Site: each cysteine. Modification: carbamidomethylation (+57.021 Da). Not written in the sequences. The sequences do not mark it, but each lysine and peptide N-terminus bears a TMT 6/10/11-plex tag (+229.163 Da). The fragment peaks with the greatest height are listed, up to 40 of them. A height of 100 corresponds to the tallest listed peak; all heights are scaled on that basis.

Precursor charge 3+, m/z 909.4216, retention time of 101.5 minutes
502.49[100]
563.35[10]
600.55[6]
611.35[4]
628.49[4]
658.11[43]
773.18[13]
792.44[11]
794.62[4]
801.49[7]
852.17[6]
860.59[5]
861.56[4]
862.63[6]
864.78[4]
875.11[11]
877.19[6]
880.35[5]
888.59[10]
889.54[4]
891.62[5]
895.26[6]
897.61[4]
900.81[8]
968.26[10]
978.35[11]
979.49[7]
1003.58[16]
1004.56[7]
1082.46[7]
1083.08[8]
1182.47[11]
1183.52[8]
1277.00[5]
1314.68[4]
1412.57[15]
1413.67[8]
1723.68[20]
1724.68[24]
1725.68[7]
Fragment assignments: 563.35 y4 | 792.44 y7 | 978.35 y9 | 1182.47 y11 | 1412.57 y13 | 1723.68 y16 | 862.63 y16 2+ | 628.49 b3 | 888.59 b5 | 1003.58 b6 | 502.49 b6 2+ | 1314.68 b9 | 658.11 b9 2+ | 773.18 b11 2+ | 801.49 b12 2+ | 875.11 b13 2+ | 968.26 b15 2+ | 1277.00 b21 2+ | 611.35 b3-NH3 | 860.59 a5 | 889.54 b5 13C | 979.49 y9 13C | 1004.56 b6 13C | 1183.52 y11 13C | 1413.67 y13 13C | 1724.68 y16 13C
Likeliest peptide: RELPYDPVDTEGFGEGGDMQER
Certainty: confident
Precursor error: -2.3 ppm | Share of listed intensity explained: 82% | Bond coverage: 10 of 21 | From protein: Nitric oxide-associated protein 1 (NOA1, Q8NC60) | Termini: one end was not made by the enzyme | Stretches of unproven order: R1-L3, P4-Y5, P7-D9, T10-E11, G14-E15, G16-D18, M19-E21

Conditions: Sample: Homo sapiens. Protein digestion was performed with trypsin. How were the spectra acquired? On Orbitrap Fusion Lumos, using CID. MS2 resolution: low (0.5 m/z tolerance).